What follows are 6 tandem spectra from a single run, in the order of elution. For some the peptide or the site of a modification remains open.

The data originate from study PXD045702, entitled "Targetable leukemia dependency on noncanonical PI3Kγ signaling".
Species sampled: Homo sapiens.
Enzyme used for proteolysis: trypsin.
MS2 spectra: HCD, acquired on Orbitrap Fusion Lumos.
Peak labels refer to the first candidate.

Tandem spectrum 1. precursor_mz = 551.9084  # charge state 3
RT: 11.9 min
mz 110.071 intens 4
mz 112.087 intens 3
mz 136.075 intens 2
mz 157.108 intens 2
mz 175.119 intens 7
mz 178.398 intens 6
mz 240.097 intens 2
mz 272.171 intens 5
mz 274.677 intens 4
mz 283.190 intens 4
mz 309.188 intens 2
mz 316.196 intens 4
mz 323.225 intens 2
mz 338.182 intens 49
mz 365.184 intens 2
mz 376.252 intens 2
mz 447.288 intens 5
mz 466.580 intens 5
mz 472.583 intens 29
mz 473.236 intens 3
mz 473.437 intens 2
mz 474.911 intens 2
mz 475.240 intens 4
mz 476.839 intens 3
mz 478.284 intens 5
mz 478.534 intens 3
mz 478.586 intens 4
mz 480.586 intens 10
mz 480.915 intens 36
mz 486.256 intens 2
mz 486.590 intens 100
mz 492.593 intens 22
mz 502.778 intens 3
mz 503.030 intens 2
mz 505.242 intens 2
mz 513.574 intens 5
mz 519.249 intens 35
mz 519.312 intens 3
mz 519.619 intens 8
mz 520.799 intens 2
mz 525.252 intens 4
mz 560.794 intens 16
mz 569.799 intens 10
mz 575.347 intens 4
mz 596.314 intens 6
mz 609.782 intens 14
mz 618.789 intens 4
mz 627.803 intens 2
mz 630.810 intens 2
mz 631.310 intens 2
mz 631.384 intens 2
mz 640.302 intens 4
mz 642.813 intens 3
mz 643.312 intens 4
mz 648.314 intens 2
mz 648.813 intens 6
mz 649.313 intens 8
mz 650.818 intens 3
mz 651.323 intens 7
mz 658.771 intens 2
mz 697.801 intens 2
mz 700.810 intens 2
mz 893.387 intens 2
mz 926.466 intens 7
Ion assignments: {"y1 +R": 175.119, "y2 +Y": 338.182, "b2(2+) +(tmtpro)-SR": 274.677, "b7(2+)": 658.771, "y1-H2O": 157.108, "b3-H3PO4(2+)": 309.188, "b7-H3PO4(2+)": 609.782, "precursor-H3PO4(3+)": 519.249, "Imm-R-NH3": 112.087, "Imm-Y": 136.075}
Proposed peptide: (tmtpro)-SRS(ph)YS(ph)RDYR - 35% / (tmtpro)-S(ph)RSYS(ph)RDYR - 25% / (tmtpro)-SRS(ph)Y(ph)SRDYR - 15% / (tmtpro)-S(ph)RSY(ph)SRDYR - 10%

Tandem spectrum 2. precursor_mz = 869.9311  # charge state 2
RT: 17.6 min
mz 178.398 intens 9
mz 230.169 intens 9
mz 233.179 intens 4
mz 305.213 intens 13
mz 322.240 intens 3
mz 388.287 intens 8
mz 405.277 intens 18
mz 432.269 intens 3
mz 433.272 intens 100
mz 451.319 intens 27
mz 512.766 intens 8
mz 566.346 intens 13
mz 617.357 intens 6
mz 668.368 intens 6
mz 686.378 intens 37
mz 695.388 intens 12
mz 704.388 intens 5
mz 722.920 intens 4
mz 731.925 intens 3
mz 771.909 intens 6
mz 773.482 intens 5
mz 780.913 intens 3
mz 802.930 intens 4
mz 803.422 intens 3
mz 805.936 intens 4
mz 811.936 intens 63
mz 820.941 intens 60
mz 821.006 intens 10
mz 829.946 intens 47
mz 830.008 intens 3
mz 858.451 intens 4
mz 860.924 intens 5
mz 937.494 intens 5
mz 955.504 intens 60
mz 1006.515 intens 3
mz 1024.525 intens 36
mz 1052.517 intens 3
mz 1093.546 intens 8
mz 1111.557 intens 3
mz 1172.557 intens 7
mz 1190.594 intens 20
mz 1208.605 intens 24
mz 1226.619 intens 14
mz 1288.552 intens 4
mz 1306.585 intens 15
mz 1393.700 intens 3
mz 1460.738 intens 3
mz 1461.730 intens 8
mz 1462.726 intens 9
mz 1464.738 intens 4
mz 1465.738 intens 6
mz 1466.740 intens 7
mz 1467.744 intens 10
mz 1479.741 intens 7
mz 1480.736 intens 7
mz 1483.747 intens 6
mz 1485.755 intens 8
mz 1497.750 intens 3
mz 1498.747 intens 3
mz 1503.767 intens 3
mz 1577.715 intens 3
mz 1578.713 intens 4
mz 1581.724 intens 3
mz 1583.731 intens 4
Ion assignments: {"y1 +K(tmtpro)": 451.319, "y2 +D": 566.346, "y3 +E": 695.388, "y4 +Y": 858.451, "y5 +P": 955.504, "y8 +PSS(ph)": 1306.585, "b1 +(tmtpro)-Q": 433.272, "b3 +PS": 617.357, "y5-H2O": 937.494, "y6-H3PO4": 1024.525, "y6-H3PO4(2+)": 512.766, "y7-H3PO4": 1111.557, "y8-H3PO4": 1208.605, "b4-H3PO4": 686.378, "a1": 405.277, "precursor-H3PO4(2+)": 820.941, "precursor-H2O(2+)": 860.924, "cleaved tag": 305.213}
Proposed peptide: (tmtpro)-QPSS(ph)PYEDK(tmtpro) - 99%
Calculated monoisotopic mass: 1737.8472 Da | Bonds covered: 7 of 8 | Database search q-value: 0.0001

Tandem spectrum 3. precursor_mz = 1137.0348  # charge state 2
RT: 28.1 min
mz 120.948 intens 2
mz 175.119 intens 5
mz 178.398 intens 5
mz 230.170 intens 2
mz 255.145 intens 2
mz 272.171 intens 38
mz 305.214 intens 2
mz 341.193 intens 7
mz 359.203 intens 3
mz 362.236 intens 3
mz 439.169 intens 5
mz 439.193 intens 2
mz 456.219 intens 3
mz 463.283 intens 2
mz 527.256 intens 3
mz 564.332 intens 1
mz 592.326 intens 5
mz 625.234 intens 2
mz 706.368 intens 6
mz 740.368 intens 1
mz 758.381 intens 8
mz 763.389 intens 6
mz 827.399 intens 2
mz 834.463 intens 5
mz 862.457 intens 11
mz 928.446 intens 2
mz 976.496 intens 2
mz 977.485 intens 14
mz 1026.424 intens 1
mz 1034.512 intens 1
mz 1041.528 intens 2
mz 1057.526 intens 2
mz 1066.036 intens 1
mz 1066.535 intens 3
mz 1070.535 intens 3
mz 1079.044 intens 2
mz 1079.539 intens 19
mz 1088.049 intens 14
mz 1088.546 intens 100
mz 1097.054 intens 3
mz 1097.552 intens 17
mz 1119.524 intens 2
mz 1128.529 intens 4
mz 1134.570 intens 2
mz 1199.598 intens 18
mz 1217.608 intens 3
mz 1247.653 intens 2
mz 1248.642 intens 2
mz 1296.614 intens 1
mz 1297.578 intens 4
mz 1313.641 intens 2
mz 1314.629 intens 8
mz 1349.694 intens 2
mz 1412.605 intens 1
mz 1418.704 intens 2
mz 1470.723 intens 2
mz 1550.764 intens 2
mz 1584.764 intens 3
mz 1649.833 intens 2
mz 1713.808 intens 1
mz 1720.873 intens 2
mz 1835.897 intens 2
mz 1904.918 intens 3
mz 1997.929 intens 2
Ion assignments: {"y1 +R": 175.119, "y2 +P": 272.171, "y3 +S(ph)": 439.169, "y5 +AD": 625.234, "y9": 1026.424, "y12 +GTL": 1297.578, "b1 +(tmtpro)-G": 362.236, "b2 +T": 463.283, "b3 +E": 592.326, "b4 +N": 706.368, "b5 +G": 763.389, "b6 +V": 862.457, "b7 +N": 976.496, "b9 +GT": 1134.570, "b10 +L": 1247.653, "y2-NH3": 255.145, "y3-H3PO4": 341.193, "y4-H3PO4": 456.219, "y5-H3PO4": 527.256, "y7-H3PO4": 740.368, "y8-H3PO4": 827.399, "y9-H3PO4": 928.446, "y10-H3PO4": 1041.528, "y12-H3PO4": 1199.598, "y13-H3PO4": 1313.641, "b12-NH3": 1418.704, "a3": 564.332, "a6": 834.463, "precursor-H3PO4(2+)": 1088.049, "precursor-NH3(2+)": 1128.529, "cleaved tag": 305.214}
Proposed peptide: (tmtpro)-GTENGVNGTLTSNVADS(ph)PR - 99%
Calculated monoisotopic mass: 2272.0657 Da | Bonds covered: 13 of 18 | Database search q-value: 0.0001

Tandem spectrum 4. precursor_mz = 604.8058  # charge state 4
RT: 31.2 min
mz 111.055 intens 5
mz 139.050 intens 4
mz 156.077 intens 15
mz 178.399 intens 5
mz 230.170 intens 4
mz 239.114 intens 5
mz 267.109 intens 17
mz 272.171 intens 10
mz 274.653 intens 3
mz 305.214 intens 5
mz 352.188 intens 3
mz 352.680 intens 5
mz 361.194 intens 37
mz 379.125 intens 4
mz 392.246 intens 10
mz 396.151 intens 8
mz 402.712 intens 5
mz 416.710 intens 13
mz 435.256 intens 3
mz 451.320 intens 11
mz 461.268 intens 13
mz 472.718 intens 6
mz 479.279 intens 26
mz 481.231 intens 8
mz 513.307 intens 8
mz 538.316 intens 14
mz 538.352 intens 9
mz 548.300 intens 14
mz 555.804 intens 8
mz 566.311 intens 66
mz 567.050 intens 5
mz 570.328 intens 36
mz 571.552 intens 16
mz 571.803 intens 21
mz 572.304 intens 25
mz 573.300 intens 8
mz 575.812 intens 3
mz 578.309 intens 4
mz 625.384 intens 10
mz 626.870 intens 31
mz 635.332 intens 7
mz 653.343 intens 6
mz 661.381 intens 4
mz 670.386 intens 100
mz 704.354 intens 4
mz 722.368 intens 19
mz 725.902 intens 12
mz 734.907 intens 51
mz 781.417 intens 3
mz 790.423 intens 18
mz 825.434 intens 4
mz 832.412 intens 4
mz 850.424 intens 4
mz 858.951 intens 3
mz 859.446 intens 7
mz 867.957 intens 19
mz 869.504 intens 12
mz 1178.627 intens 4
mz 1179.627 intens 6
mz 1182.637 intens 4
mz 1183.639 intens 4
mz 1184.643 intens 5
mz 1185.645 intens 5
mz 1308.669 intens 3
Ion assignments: {"y1 +K(tmtpro)": 451.320, "y2 +S": 538.352, "y3 +S": 625.384, "y5 +PF": 869.504, "y5(2+)": 435.256, "y6(2+) +R": 513.307, "y7(2+) +N": 570.328, "y8(2+) +L": 626.870, "y9(2+) +S": 670.386, "y10(2+) +E": 734.907, "b1 +(tmtpro)-S": 392.246, "b2 +S": 479.279, "b3 +S": 566.311, "b4 +S": 653.343, "y9-H2O(2+)": 661.381, "y10-H2O(2+)": 725.902, "y11-NH3(2+)": 790.423, "b2-H2O": 461.268, "b3-H2O": 548.300, "b4-H2O": 635.332, "b5-H3PO4": 722.368, "b6-H3PO4": 850.424, "a3": 538.316, "cleaved tag": 305.214}
Proposed peptide: (tmtpro)-SSSSS(ph)QESLNRPFSSK(tmtpro) - 65% / (tmtpro)-SSSSSQES(ph)LNRPFSSK(tmtpro) - 25%

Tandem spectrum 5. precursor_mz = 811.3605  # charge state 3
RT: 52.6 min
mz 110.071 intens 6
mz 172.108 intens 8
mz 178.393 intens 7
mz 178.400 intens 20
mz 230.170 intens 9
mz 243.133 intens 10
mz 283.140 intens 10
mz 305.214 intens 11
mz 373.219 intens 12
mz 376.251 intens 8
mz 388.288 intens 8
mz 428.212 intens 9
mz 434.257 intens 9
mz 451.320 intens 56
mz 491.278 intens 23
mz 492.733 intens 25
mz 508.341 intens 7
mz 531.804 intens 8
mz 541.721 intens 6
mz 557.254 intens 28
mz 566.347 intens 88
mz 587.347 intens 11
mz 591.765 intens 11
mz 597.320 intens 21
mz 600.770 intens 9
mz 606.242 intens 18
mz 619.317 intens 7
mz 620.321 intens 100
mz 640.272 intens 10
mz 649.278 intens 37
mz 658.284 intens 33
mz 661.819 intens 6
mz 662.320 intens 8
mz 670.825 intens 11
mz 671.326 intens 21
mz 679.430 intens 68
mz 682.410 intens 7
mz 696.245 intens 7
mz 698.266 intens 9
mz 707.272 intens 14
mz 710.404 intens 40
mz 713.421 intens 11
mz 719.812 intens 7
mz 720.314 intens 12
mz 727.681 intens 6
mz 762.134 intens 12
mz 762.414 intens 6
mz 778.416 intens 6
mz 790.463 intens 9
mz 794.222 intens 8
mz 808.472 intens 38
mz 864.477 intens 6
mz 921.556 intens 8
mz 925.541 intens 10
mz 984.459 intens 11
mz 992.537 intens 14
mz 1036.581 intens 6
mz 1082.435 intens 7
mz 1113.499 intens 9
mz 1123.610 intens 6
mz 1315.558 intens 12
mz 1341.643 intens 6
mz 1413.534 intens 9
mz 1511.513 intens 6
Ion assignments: {"y1 +K(tmtpro)": 451.320, "y2 +D": 566.347, "y3 +I": 679.430, "y4 +E": 808.472, "y5 +L": 921.556, "y6 +D": 1036.581, "y7 +S": 1123.610, "b1 +(tmtpro)-A": 376.251, "b2 +D": 491.278, "b3 +E": 620.321, "b10": 1511.513, "y4-H2O": 790.463, "b7-H3PO4": 1082.435, "b10-H3PO4": 1413.534, "LE internal": 243.133, "cleaved tag": 305.214}
Proposed peptide: (tmtpro)-ADEPS(ph)S(ph)EESDLEIDK(tmtpro) - 99%
Calculated monoisotopic mass: 2431.0578 Da | Bonds covered: 10 of 14 | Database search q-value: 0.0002

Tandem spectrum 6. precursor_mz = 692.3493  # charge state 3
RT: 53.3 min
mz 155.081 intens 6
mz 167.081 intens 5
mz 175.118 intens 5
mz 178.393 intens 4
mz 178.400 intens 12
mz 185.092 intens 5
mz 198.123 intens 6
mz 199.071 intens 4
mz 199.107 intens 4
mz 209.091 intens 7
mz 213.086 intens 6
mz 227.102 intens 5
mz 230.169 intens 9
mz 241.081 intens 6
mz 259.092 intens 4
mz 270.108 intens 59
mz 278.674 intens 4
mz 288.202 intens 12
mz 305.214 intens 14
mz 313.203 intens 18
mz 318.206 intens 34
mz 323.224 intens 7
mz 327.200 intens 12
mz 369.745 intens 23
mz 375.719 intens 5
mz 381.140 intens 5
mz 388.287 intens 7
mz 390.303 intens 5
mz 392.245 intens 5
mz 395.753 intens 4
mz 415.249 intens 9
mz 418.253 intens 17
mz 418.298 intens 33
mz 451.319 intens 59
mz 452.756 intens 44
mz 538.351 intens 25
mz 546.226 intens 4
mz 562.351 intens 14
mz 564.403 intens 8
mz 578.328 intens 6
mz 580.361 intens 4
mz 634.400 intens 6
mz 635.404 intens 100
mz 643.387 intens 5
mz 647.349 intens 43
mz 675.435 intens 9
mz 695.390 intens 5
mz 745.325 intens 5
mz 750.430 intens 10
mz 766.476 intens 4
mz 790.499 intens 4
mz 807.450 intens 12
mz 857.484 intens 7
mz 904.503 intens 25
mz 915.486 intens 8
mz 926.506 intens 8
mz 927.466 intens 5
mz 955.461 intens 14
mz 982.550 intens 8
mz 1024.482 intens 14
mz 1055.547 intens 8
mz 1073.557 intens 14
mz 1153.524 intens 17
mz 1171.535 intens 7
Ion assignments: {"y1 +K(tmtpro)": 451.319, "y2 +S": 538.351, "y3 +P": 635.404, "y3(2+)": 318.206, "y4 +D": 750.430, "y4(2+)": 375.719, "y5 +G": 807.450, "y6 +P": 904.503, "y6(2+)": 452.756, "b1 +(tmtpro)-L": 418.298, "b2 +C(cam)": 578.328, "b3 +S(ph)": 745.325, "b5 +PL": 955.461, "b7 +SE": 1171.535, "b3-H3PO4": 647.349, "b5-H3PO4": 857.484, "b6-H2O": 1024.482, "b7-H3PO4": 1073.557, "b7-H2O": 1153.524, "a1": 390.303, "a5": 927.466, "PG internal": 155.081, "PS-H2O internal": 167.081, "PS internal": 185.092, "EP-CO internal": 199.107, "EP-H2O internal": 209.091, "DP internal": 213.086, "EP internal": 227.102, "PGD internal": 270.108, "cleaved tag": 305.214}
Proposed peptide: (tmtpro)-LC(cam)S(ph)PLSEPGDPSK(tmtpro) - 99%
Calculated monoisotopic mass: 2074.0303 Da | Bonds covered: 10 of 12 | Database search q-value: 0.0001